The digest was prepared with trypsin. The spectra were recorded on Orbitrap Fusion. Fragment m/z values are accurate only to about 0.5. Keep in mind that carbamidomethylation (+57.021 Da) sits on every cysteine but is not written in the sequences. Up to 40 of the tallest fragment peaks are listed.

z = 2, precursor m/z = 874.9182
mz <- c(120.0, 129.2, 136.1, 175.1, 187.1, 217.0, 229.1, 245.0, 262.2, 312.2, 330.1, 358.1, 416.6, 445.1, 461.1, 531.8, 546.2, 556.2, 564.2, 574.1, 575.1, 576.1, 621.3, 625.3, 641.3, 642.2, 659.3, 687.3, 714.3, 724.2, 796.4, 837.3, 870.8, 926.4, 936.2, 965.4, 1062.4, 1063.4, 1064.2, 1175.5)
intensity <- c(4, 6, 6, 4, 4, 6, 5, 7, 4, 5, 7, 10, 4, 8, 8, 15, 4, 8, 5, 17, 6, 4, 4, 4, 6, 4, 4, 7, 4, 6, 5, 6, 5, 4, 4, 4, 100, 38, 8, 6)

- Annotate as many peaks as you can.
  175.1 y1 | 564.2 y5 | 724.2 y6 | 837.3 y7 | 965.4 y9 | 1062.4 y10 | 531.8 y10^2 | 1175.5 y11 | 217.0 b2 | 330.1 b3 | 445.1 b4 | 574.1 b5 | 687.3 b6 | 312.2 b3-18 | 556.2 b5-18 | 659.3 a6 | 120.0 imm F | 575.1 b5 isotope | 1063.4 y10 isotope

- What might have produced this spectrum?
  TDIDEIPGALCGFQGR [very strong]